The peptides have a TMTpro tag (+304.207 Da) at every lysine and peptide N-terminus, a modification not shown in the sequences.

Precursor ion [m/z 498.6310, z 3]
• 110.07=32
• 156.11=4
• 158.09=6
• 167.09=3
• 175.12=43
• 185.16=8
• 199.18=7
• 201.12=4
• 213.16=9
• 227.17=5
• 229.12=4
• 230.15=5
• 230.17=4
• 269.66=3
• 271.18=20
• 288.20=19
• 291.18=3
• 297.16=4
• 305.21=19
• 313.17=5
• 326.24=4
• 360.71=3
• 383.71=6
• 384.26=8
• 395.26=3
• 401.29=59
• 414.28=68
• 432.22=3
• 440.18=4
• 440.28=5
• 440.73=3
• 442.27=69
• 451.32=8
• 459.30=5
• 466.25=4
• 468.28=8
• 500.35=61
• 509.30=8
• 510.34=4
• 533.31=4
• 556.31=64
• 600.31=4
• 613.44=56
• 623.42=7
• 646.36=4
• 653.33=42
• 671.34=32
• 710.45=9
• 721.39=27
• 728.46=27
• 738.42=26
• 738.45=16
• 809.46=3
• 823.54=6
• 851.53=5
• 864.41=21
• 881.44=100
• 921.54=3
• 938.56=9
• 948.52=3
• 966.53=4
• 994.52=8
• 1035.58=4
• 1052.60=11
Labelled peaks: 110.07 imm(H); 158.09 y1-NH3; 175.12 y1; 185.16 int(LV-CO); 199.18 int(II-CO); 201.12 int(LD-CO); 213.16 int(LV); 227.17 int(II); 229.12 int(LD); 269.66 b2-H2O^2; 271.18 y2-NH3; 288.20 y2; 305.21 whole tag; 326.24 int(LVI); 383.71 b4^2; 384.26 y3-NH3; 401.29 y3; 414.28 a1; 432.22 b5-H2O^2; 440.18 int(NN[-17.0265]LD); 442.27 b1; 500.35 y4; 556.31 b2; 613.44 y5; 653.33 b3; 710.45 y6-H2O; 728.46 y6; 823.54 y7-H2O; 864.41 b5-NH3; 881.44 b5; 921.54 y8-NH3; 938.56 y8; 966.53 a6; 994.52 b6; 1035.58 y9-NH3; 1052.60 y9
Sequence: HNN[-17.0265]LDLVIIR
Probability correct: 0.75
Next best: something unlisted (prob. 0.25)
Neutral mass: 1492.871 Da

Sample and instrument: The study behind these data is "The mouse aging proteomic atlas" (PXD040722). The sample analysed here came from Mus musculus. Sample conditions: strain: C57BL/6J; genotype: wild type; mixed in run: ages 6, 15, 24 and 30 months. The proteins were cleaved with trypsin. MS used: Orbitrap Fusion Lumos.